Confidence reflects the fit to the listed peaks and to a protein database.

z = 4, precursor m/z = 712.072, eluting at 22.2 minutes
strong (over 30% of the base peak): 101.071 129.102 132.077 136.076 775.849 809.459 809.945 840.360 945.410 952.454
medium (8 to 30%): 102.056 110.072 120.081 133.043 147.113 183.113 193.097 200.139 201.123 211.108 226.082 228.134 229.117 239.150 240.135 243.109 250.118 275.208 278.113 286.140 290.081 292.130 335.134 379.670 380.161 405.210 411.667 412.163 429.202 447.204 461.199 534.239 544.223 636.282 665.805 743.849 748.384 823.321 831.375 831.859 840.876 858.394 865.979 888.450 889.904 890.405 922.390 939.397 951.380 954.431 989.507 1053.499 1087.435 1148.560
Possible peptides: {"QKFM[Oxidation]C[Carbamidomethyl]EVQVEGYNYTGM[Oxidation]GNSTNKK": "fairly high, 90%"}
Bonds covered: 10 of 23
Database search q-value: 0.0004
Species: Homo sapiens
Observed mass: 2844.259 Da
Explained peaks:
101.071 a1
102.056 Imm-E
120.081 Imm-F
129.102 y1-H2O
133.043 Imm-C(cam)
136.076 Imm-Y
147.113 y1
200.139 VQ-CO internal
201.123 EV-CO internal
211.108 EV-H2O internal
228.134 VQ internal
229.117 EV internal
239.150 b2-H2O
240.135 b2-NH3
250.118 YN-CO internal
275.208 y2
278.113 YN internal
286.140 VEG internal
290.081 C[Carbamidomethyl]E internal
335.134 GYN internal
411.667 b6-H2O++
412.163 b6-NH3++
461.199 b7-H2O++
534.239 b8++
636.282 y17+++
665.805 y12++
743.849 y14-CH4SO++
748.384 y7
775.849 y14++
823.321 b6-NH3
831.375 y15-H2O++
831.859 y15-NH3++
840.360 y15++
888.450 y9-CH4SO
889.904 y16++
890.405 y16++ 13C
922.390 b7-NH3
939.397 b7
945.410 y17-NH3++
952.454 y9
989.507 y10-CH4SO
1053.499 y10

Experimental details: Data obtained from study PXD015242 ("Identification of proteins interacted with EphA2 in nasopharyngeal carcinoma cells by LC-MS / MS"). Taxonomy: Homo sapiens. Digestion was done with trypsin. MS2 spectra: HCD, acquired on Q Exactive.